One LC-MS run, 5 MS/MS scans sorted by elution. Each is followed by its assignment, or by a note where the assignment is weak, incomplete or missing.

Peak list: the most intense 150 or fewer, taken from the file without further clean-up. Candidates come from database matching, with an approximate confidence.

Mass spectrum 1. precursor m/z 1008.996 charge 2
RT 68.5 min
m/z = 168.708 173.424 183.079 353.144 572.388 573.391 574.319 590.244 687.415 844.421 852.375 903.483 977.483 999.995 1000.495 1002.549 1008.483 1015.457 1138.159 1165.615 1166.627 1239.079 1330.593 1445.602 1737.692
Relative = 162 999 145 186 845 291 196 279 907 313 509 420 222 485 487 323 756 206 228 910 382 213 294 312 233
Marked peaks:
572.388  y5
687.415  y6 +N(deam)
903.483  y8 +TD
1002.549  y9 +V
1165.615  y10 +Y
590.244  b6
852.375  b8 +YV
1015.457  b9 +Y
1330.593  b12 +VTD
1445.602  b13 +N(deam)
574.319  y10-H2O^2+
999.995  p-H2O^2+
573.391  y5 isotope
1000.495  p-H2O^2+ isotope
1166.627  y10 isotope
Call: SKDGSDYVYVTDN(deam)KGVIR
Conf.: 0.90
Calculated mass: 2015.9800 Da | Order taken from the database: S1-D6, Y7-V8, T11-D12, K14-R18

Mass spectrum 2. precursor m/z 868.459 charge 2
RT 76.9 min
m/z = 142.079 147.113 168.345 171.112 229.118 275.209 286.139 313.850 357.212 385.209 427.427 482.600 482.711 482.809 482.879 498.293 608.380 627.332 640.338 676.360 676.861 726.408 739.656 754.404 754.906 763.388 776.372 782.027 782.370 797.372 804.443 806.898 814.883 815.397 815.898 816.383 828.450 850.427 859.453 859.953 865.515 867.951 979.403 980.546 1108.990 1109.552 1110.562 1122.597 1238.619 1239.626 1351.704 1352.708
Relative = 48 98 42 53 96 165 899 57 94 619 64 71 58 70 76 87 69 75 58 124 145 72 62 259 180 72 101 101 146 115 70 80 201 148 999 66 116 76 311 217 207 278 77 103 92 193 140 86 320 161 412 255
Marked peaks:
147.113  y1 +K
275.209  y2 +K
608.380  y5 +YGI
865.515  y7 +KE
980.546  y8 +D
1238.619  y10 +EE
1351.704  y11 +I
676.360  y11^2+
754.404  y13^2+ +GV
229.118  b2 +(fo)-TV
286.139  b3 +G
385.209  b4 +V
498.293  b5 +I
627.332  b6 +E
357.212  a4
859.453  p-H2O^2+
171.112  int(GI)
676.861  y11^2+ isotope
754.906  y13^2+ isotope
859.953  p-H2O^2+ isotope
1239.626  y10 isotope
1352.708  y11 isotope
Call: (fo)-TVGVIEEDKEYGIKK
Conf.: 0.85
Calculated mass: 1734.9040 Da | Order taken from the database: T1-V2, K9-E10, Y11-I13

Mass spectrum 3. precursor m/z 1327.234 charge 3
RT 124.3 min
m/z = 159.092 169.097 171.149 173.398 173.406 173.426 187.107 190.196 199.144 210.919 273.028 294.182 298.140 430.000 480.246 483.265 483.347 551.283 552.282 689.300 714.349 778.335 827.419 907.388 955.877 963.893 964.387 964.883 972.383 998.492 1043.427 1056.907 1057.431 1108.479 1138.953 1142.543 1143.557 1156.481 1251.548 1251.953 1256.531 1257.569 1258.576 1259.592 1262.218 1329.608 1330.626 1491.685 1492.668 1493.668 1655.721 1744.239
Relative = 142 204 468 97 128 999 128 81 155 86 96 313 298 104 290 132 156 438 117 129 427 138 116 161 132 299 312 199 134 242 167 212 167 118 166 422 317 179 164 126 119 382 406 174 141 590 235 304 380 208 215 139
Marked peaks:
294.182  y2 +FK
480.246  y4 +GE
551.283  y5 +A
714.349  y6 +Y
827.419  y7 +I
998.492  y9 +GN
1142.543  y11 +GS
1257.569  y12 +D
1491.685  y14 +YA
199.144  b2 +VV
171.149  a2
159.092  imm W
552.282  y5 isotope
1258.576  y12 isotope
Call: VVAAEM(ox)LDR(cit)DRYDDDEDNWYYADGSGNIYAGEFK
Conf.: 0.40
Runners-up: VVAAEM(ox)LDRDR(cit)YDDDEDNWYYADGSGNIYAGEFK 0.30; VVAAEM(ox)LDRDRYDDDEDN(deam)WYYADGSGNIYAGEFK 0.05

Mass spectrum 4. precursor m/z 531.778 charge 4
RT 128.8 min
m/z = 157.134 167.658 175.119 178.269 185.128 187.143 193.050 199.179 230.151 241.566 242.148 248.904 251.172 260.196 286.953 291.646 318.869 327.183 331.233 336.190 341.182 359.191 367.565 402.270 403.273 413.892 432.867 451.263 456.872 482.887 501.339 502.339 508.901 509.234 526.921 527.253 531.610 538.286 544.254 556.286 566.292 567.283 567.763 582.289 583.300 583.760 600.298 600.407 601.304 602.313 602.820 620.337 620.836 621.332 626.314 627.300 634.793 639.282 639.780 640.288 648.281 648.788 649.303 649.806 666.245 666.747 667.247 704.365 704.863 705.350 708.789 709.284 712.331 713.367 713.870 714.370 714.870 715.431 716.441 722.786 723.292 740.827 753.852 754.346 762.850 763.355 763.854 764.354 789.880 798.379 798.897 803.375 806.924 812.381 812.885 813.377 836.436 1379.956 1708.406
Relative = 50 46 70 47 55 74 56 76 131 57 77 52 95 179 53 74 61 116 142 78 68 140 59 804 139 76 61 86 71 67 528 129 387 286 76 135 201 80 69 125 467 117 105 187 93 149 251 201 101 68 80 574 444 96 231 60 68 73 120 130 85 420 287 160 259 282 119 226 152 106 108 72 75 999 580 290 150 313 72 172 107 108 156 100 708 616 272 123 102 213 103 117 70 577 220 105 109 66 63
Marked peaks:
260.196  y2 +LK
331.233  y3 +A
402.270  y4 +A
501.339  y5 +V
251.172  y5^2+
600.407  y6 +V
715.431  y7 +D
713.367  y13^2+
230.151  b2 +TK
359.191  b3 +E
600.298  b6 +PGS
648.788  b12^2+
762.850  b14^2+ +LD
812.381  b15^2+ +V
704.365  y13-H2O^2+
341.182  b3-H2O
582.289  b6-H2O
291.646  b6-H2O^2+
639.780  b12-H2O^2+
803.375  b15-H2O^2+
157.134  int(AL-CO)
185.128  int(AL)
242.148  int(VAA)
602.313  int(PLYLD)
403.273  y4 isotope
502.339  y5 isotope
601.304  b6 isotope
704.863  y13-H2O^2+ isotope
713.870  y13^2+ isotope
714.370  y13^2+ 2nd isotope
714.870  y13^2+ 3rd isotope
716.441  y7 isotope
763.355  b14^2+ isotope
763.854  b14^2+ 2nd isotope
764.354  b14^2+ 3rd isotope
812.885  b15^2+ isotope
Call: TKEPGSVGEPLYLDVVAALK plus a calcium ion in place of two protons (+37.947 Da), site not determined
Conf.: 0.90

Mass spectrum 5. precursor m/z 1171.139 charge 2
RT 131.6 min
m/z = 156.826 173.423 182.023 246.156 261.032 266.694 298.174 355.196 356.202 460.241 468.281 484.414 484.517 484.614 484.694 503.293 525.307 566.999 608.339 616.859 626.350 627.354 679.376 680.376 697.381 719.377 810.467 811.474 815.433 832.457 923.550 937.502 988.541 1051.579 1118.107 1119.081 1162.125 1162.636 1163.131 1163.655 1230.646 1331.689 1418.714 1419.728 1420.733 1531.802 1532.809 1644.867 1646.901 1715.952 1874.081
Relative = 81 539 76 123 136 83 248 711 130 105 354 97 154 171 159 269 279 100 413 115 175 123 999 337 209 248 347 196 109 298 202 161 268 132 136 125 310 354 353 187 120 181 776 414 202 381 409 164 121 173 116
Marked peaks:
246.156  y2 +AR
503.293  y4 +KE
719.377  y6 +TD
832.457  y7 +I
988.541  y9 +GV
1230.646  y11 +NQ
1331.689  y12 +T
1418.714  y13 +S
1531.802  y14 +I
1644.867  y15 +I
1715.952  y16 +A
937.502  y18^2+ +GT
298.174  b3 +(fo)-VLG
355.196  b4 +G
468.281  b5 +L
525.307  b6 +G
626.350  b7 +T
697.381  b8 +A
810.467  b9 +I
923.550  b10 +I
815.433  y7-NH3
608.339  b7-H2O
679.376  b8-H2O
1162.125  p-H2O^2+
356.202  b4 isotope
627.354  b7 isotope
680.376  b8-H2O isotope
811.474  b9 isotope
1162.636  p-H2O^2+ isotope
1163.131  p-H2O^2+ 2nd isotope
1419.728  y13 isotope
1420.733  y13 2nd isotope
1532.809  y14 isotope
Call: (fo)-VLGGLGTAIISTNQGVITDKEAR
Conf.: 0.90
Calculated mass: 2340.2649 Da | Order taken from the database: V1-G3, N13-Q14, G15-V16, T18-D19, K20-E21, A22-R23

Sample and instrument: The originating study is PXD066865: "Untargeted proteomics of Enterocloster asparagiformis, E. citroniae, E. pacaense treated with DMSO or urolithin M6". Study of urolithin metabolism by gut Enterocloster species. Cultures of E. asparagiformis, E. citroniae and E. pacaense were treated with urolithin M6 or DMSO vehicle, and untargeted proteomics was used to find proteins induced by the urolithin, leading to a 10-hydroxy urolithin dehydroxylase operon (uxd). Proteolytic enzyme: trypsin. Source instrument: Orbitrap Fusion.